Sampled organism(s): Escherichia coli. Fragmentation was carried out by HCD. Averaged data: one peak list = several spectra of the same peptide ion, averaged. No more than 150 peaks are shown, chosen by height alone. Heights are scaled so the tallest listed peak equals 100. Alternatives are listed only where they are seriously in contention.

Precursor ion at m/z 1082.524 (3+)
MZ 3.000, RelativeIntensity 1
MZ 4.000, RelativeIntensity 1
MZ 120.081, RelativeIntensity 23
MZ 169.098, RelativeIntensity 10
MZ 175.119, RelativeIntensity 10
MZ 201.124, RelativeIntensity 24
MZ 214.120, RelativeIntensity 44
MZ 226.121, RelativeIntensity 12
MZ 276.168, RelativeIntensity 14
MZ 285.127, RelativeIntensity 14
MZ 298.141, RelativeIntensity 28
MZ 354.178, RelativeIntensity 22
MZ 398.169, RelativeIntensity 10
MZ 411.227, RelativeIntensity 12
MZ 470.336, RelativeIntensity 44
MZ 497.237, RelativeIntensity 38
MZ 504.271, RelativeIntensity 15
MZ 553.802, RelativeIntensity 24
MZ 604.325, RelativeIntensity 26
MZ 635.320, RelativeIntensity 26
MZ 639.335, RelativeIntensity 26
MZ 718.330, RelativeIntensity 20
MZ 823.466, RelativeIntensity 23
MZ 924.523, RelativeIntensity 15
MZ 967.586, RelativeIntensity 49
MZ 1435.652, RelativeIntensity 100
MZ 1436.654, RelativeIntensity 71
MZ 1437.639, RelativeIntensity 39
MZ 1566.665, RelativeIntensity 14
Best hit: VNPADPPIMTLAVTSTAMPMTQVEDMVETR
ID confidence: probable, 90%
Modified residues: none
Matched intensity: 58%
From protein: Multidrug resistance protein MdtB (mdtB, P76398)
Protein positions: 141-170
Organism: Escherichia coli
Stretches of unproven order: V1-N2, P3-D5, P6-A17, P19-D25, V27-E28
Matched peaks:
mz,ion
175.119,y(1)
276.168,y(2)
504.271,y(4)
635.320,y(5)
1435.652,y(12)
718.330,y(12)^2
1566.665,y(13)
214.120,b(2)
497.237,b(5)
169.098,internal PA
201.124,internal VT
398.169,internal NPAD
1436.654,y(12) 13C
1437.639,y(12) 13C2